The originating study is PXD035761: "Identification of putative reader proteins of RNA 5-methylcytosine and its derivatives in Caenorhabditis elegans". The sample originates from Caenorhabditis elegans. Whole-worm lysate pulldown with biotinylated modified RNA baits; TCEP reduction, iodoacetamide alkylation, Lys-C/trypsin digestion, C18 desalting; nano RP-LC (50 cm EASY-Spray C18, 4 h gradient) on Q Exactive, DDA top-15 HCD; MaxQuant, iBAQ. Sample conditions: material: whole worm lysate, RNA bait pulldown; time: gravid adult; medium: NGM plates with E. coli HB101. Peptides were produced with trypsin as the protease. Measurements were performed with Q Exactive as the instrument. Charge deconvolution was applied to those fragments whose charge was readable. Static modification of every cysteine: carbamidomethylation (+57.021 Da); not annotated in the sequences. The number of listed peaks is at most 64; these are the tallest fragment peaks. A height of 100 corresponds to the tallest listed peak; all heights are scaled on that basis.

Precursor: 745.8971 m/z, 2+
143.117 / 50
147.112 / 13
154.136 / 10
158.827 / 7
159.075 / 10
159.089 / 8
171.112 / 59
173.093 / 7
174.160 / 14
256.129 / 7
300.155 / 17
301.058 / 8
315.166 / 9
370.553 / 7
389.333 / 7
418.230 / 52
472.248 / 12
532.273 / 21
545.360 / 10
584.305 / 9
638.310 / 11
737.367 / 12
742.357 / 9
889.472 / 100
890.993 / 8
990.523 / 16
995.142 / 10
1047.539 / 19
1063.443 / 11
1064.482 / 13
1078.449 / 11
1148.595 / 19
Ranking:
* GIATTGTPFLNPSSK, 99%
Formula: C66H107N17O22 | Mass error: +1.3 ppm | Explained intensity: 66% | Cleavages seen: 8 of 14 | Protein match: Probable NADH dehydrogenase [ubiquinone] iron-sulfur protein 7, mitochondrial (nduf-7, Q94360) | Species: Caenorhabditis elegans
Fragment annotation: 889.472 y8, 171.112 b2, 418.230 y4, 143.117 a2, 532.273 y5, 1047.539 y10, 1148.595 y11, 990.523 y9, 147.112 y1, 159.075 TG internal, 584.305 b7-H2O, 173.093 AT internal, 256.129 GTP internal